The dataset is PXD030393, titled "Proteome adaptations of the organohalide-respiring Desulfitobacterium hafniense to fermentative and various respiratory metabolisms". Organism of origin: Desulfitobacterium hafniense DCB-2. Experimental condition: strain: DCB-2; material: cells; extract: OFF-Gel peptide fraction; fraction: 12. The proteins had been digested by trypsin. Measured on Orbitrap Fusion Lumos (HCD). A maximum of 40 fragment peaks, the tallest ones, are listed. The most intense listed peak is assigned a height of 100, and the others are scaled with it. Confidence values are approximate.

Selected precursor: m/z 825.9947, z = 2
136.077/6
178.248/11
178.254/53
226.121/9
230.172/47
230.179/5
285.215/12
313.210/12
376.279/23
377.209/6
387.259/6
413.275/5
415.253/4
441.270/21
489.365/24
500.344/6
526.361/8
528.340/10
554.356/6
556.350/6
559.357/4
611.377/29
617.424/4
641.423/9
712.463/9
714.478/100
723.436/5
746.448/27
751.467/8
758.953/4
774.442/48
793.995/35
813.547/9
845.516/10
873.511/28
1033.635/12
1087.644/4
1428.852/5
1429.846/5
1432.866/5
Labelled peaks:
* 136.077 = imm(Y)
* 230.172 = whole tag
* 376.279 = y1
* 377.209 = b1
* 441.270 = b2-CH4SO
* 489.365 = y2
* 554.356 = b3-CH4SO
* 611.377 = b4-CH4SO
* 617.424 = y3
* 714.478 = y4
* 774.442 = b5-CH4SO
* 793.995 = precursor-CH4SO^2
* 813.547 = y5
* 873.511 = b6-CH4SO
* 1033.635 = y7
Sequence: (tmt)-M(ox)QLGYVPQLK(tmt) - 0.99
PTMs: a TMT 6/10/11-plex tag on the N-terminus, oxidation on M1 and a TMT 6/10/11-plex tag on K10
Calculated monoisotopic mass: 1649.9580 Da
Precursor error: +10.2 ppm
Explained intensity: 62%
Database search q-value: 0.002
Measured neutral mass: 1649.975 Da
Order not fixed by the main ion series: Q2-L3, G4-Y5